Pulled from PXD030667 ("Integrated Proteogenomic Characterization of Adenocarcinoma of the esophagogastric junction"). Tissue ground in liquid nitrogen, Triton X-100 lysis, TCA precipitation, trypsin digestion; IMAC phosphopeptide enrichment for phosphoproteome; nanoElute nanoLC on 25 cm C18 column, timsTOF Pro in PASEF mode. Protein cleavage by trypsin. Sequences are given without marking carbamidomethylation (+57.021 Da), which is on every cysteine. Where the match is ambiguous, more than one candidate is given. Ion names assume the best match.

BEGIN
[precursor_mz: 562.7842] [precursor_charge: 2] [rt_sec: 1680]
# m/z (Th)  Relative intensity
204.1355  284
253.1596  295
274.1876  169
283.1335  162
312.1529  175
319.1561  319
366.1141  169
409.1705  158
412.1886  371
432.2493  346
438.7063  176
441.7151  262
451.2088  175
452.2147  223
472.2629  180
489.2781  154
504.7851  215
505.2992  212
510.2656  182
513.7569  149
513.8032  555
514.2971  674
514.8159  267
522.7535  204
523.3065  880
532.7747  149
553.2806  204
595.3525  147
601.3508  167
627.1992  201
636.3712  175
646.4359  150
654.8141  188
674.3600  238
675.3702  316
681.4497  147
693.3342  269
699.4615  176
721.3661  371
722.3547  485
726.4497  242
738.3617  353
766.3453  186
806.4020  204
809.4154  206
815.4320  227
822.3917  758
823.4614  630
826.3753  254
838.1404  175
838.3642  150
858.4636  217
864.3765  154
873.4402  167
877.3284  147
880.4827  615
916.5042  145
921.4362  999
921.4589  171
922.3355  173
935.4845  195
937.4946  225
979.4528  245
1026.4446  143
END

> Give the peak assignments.
204.14 y2 | 319.16 y3 | 432.25 y4 | 674.36 y6 | 451.21 b3 | 693.33 b5 | 806.40 b6 | 921.44 b7 | 838.36 y7-NH3 | 595.35 b5-H3PO4 | 823.46 b7-H3PO4 | 452.21 b7-H2O(2+) | 880.48 b8-H3PO4 | 513.80 precursor-H3PO4(2+)

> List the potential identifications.
IRT(+79.97)IELDGK
Est. probability: 0.98
Other candidates: nothing close

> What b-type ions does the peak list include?
b3, b5, b6 and b7.